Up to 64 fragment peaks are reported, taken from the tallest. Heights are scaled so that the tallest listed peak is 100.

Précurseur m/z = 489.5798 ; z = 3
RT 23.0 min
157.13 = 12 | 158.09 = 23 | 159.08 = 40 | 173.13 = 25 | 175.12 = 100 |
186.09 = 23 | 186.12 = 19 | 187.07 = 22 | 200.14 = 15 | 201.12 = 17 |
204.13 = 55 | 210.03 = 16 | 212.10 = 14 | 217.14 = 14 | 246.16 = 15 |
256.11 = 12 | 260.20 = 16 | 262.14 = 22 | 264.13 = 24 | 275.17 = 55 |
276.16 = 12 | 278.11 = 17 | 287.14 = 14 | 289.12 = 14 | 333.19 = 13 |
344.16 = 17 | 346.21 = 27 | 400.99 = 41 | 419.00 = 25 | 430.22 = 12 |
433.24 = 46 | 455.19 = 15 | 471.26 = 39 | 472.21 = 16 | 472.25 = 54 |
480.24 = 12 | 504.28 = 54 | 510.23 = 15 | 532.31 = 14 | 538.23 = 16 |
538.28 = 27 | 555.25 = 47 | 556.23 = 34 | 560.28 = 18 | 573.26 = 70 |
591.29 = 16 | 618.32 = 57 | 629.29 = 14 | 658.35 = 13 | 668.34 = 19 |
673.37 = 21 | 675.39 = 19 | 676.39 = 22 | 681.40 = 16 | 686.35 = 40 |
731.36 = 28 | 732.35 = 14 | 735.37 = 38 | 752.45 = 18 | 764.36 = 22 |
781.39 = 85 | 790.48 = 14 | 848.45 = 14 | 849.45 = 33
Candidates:
  (+27.99)-KSNNTIYNASAAGK	probable, 85%
Mods: formylation on the N-terminus; Calculated monoisotopic mass: 1465.7161 Da; Precursor mass error: +1.0 ppm; Share of listed intensity explained: 41%; Backbone bonds with an ion: 9 of 13; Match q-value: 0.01; Order taken from the database: K1-N4, G13-K14
Fragment ions:
157.13 = 12 [n/a] | 158.09 = 23 [n/a] | 159.08 = 40 [n/a] | 173.13 = 25 [n/a] | 175.12 = 100 [n/a] |
186.09 = 23 [n/a] | 186.12 = 19 [y2-H2O+] | 187.07 = 22 [n/a] | 200.14 = 15 [n/a] | 201.12 = 17 [n/a] |
204.13 = 55 [y2+] | 210.03 = 16 [n/a] | 212.10 = 14 [n/a] | 217.14 = 14 [n/a] | 246.16 = 15 [n/a] |
256.11 = 12 [n/a] | 260.20 = 16 [n/a] | 262.14 = 22 [n/a] | 264.13 = 24 [n/a] | 275.17 = 55 [y3+] |
276.16 = 12 [n/a] | 278.11 = 17 [n/a] | 287.14 = 14 [b5++] | 289.12 = 14 [n/a] | 333.19 = 13 [n/a] |
344.16 = 17 [NASA internal] | 346.21 = 27 [y4+] | 400.99 = 41 [n/a] | 419.00 = 25 [n/a] | 430.22 = 12 [n/a] |
433.24 = 46 [y5+] | 455.19 = 15 [b4-NH3+] | 471.26 = 39 [n/a] | 472.21 = 16 [b4+] | 472.25 = 54 [n/a] |
480.24 = 12 [n/a] | 504.28 = 54 [y6+] | 510.23 = 15 [n/a] | 532.31 = 14 [n/a] | 538.23 = 16 [n/a] |
538.28 = 27 [n/a] | 555.25 = 47 [b5-H2O+] | 556.23 = 34 [b5-NH3+] | 560.28 = 18 [n/a] | 573.26 = 70 [b5+] |
591.29 = 16 [n/a] | 618.32 = 57 [y7+] | 629.29 = 14 [n/a] | 658.35 = 13 [a6+] | 668.34 = 19 [b6-H2O+] |
673.37 = 21 [n/a] | 675.39 = 19 [n/a] | 676.39 = 22 [n/a] | 681.40 = 16 [n/a] | 686.35 = 40 [b6+] |
731.36 = 28 [n/a] | 732.35 = 14 [n/a] | 735.37 = 38 [n/a] | 752.45 = 18 [n/a] | 764.36 = 22 [y8-NH3+] |
781.39 = 85 [y8+] | 790.48 = 14 [n/a] | 848.45 = 14 [n/a] | 849.45 = 33 [n/a]

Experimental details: The sample originates from Chlamydomonas reinhardtii. Enzyme used for proteolysis: trypsin. Spectra were acquired on Orbitrap Exploris 480.